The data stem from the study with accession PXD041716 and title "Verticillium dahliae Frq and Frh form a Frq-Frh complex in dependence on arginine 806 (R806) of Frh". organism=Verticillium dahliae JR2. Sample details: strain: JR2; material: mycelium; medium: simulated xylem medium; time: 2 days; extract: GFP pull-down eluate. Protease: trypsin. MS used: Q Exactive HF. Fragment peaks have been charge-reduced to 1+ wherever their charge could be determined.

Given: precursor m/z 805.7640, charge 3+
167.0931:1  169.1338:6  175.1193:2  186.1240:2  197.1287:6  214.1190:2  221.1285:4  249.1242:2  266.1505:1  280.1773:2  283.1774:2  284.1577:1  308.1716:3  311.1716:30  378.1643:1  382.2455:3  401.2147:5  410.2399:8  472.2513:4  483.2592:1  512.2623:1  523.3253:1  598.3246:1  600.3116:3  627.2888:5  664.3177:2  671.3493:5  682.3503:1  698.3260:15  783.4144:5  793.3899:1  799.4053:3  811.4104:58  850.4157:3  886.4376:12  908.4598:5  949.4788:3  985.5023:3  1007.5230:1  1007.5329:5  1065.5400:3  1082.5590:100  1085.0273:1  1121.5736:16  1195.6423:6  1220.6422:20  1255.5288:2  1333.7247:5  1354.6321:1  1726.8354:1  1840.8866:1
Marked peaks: 1082.5590 = y10 | 811.4104 = b7 | 311.1716 = internal PVN | 1220.6422 = b11 | 1121.5736 = b10 | 698.3260 = b6 | 886.4376 = y8 | 410.2399 = internal PVNV | 169.1338 = internal PV-28 | 1195.6423 = y11 | 197.1287 = internal PV | 1007.5329 = b9 | 908.4598 = b8 | 627.2888 = b5 | 671.3493 = y6 | 783.4144 = a7 | 401.2147 = y3 | 1333.7247 = b12 | 472.2513 = y4 | 308.1716 = b2 | 985.5023 = y9 | 1065.5400 = y10-17 | 799.4053 = y7 | 600.3116 = y5 | 280.1773 = a2 | 186.1240 = internal VN-28 | 175.1193 = y1 | 214.1190 = internal VN | 167.0931 = a1 | 512.2623 = b4 | 483.2592 = internal PVSQA | 598.3246 = y11^2+ | 523.3253 = internal PVNVI
Ranked matches:
1. [Carbamidomethyl]-HLGFDAIPVNVIPVSQAQAPER (50%)
2. H[Carbamidomethyl]LGFDAIPVNVIPVSQAQAPER (20%)
3. something unlisted (30%)
The peaks do not settle the modification site.